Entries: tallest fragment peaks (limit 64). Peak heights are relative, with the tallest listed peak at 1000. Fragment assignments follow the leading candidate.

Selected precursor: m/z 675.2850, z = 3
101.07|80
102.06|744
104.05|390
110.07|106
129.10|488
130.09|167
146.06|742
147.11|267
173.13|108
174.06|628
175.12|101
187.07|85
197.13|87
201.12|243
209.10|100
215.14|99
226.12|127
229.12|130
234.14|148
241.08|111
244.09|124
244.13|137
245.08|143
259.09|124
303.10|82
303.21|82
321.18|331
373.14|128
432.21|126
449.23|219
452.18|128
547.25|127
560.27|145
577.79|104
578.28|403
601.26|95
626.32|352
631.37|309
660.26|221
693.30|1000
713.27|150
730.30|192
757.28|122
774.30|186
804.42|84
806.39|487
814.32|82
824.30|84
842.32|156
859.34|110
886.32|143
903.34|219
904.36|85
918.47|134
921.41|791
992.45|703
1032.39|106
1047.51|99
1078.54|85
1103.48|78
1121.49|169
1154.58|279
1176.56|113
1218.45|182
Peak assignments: y(6) = 693.30 | y(8) = 921.41 | imm E = 102.06 | a(1) = 146.06 | y(9) = 992.45 | b(1) = 174.06 | y(1)-18 = 129.10 | y(7) = 806.39 | y(5) = 578.28 | imm M = 104.05 | y(3) = 321.18 | y(1) = 147.11 | DL-28 internal = 201.12 | b(5) = 660.26 | y(4) = 449.23 | b(6) = 774.30 | b(10) = 1218.45 | y(10) = 1121.49 | y(1)-17 = 130.09 | y(2) = 234.14 | y(5)-18 = 560.27 | DE internal = 245.08 | b(7)-17 = 886.32 | DK internal = 244.13 | DL internal = 229.12 | ENE internal = 373.14 | b(7)^2 = 452.18 | y(4)-17 = 432.21 | EE internal = 259.09 | NE internal = 244.09 | b(6)-17 = 757.28 | EE-18 internal = 241.08 | b(8) = 1032.39 | AD internal = 187.07 | imm Q = 101.07 | y(10)-18 = 1103.48
Shortlist: {"(+42.01)-MDKNENEEADLDEQSSK": "99%"}
Elemental formula: C79H126N22O38S; Precursor error: +0.4 ppm; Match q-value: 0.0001; Organism: Homo sapiens

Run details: Sample species: Homo sapiens. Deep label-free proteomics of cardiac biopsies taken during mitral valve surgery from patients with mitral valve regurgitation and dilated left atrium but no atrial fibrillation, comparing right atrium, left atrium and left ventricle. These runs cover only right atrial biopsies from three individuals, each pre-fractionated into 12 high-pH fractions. Experimental condition: material: right atrium biopsy; clinical group: mitral valve regurgitation; fraction: 4. The proteins underwent trypsin digestion. Spectra were acquired by HCD fragmentation; the instrument was Q Exactive.